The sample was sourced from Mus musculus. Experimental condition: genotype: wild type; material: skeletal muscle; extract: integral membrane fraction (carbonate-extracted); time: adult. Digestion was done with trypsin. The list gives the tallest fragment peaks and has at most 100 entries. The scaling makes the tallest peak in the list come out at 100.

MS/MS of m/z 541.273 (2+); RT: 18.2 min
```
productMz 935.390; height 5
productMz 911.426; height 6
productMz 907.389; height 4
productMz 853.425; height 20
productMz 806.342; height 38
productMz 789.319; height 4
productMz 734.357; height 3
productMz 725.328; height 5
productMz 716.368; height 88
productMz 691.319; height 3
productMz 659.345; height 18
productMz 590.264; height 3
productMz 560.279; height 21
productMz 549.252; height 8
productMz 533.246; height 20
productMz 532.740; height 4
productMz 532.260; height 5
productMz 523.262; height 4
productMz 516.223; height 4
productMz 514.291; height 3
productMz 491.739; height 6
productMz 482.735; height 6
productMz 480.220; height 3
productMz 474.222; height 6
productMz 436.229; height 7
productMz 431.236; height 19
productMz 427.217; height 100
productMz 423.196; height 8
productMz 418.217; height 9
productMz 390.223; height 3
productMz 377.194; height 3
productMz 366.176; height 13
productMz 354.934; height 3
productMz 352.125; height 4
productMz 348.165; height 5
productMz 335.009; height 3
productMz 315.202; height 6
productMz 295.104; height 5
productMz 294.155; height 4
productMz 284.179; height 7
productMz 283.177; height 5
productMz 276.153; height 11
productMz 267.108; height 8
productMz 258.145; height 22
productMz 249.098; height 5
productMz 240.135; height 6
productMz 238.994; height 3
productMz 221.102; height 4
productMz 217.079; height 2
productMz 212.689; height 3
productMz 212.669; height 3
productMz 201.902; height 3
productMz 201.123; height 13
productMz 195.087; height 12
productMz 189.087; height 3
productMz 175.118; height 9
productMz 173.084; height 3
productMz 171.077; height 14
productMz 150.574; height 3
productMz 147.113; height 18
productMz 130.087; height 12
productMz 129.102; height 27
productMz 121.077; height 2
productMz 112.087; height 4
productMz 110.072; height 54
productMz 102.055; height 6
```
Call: VEHGVEGAQR
Conf.: 99%
Formula: C44H72N16O16 | Calculated mass: 1080.5312 Da | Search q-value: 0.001 | Protein: Junctophilin-2 (Jph2, Q9ET78) | Organism: Mus musculus | Measured neutral mass: 1080.531 Da
Interpreted peaks:
102.055: imm(E)
110.072: imm(H)
112.087: imm(R-17)
175.118: y1
195.087: HG internal
201.123: a2
249.098: EH-18 internal
267.108: EH internal
294.155: HGV internal
348.165: b3-18
366.176: b3
423.196: b4
427.217: y8^2+
431.236: y4
482.735: y9-18^2+
491.739: y9^2+
560.279: y5
659.345: y6
716.368: y7
853.425: y8